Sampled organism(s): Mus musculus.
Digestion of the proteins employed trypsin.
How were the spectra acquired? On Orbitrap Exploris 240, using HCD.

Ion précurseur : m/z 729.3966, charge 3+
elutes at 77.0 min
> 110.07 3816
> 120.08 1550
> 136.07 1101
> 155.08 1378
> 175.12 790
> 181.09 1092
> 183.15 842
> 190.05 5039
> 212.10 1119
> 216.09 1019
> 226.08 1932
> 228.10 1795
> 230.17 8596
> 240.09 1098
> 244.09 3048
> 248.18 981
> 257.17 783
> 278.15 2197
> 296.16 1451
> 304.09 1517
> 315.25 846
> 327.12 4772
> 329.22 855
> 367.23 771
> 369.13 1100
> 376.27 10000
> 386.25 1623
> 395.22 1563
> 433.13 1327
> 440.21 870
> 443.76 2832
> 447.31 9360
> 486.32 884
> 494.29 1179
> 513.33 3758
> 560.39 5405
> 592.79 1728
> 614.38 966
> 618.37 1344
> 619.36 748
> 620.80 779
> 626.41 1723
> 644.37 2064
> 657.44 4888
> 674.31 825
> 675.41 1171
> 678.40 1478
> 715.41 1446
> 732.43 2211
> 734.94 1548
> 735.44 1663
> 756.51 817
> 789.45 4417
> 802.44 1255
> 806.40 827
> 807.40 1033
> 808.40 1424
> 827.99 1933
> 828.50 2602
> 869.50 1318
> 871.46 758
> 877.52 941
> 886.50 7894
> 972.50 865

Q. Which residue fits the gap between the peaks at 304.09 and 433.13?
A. It works out to 129.04, which fits glutamate (E) (residue mass 129.04).

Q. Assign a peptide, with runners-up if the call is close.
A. (ac)-M(ox)NEVSVIK(tmt)EGWLHK(tmt)
Estimated confidence: secure

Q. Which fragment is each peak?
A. y1 (376.27), y2 (513.33), y2²⁺ (257.17), y3 (626.41), y5 (869.50), y7²⁺ (678.40), y8²⁺ (734.94), y10²⁺ (827.99), y11²⁺ (877.52), b1 (190.05), b2 (304.09), b3 (433.13), b2-CH4SO (240.09), b3-CH4SO (369.13), int SVIK(tmt) (657.44), immonium H (110.07), tag ion (230.17), y8²⁺+i (735.44), y10²⁺+i (828.50)

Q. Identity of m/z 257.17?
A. That's y2²⁺ at m/z 257.17, in other words the last 2 residues (HK), charge 2+.

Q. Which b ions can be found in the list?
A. b1, b2 and b3.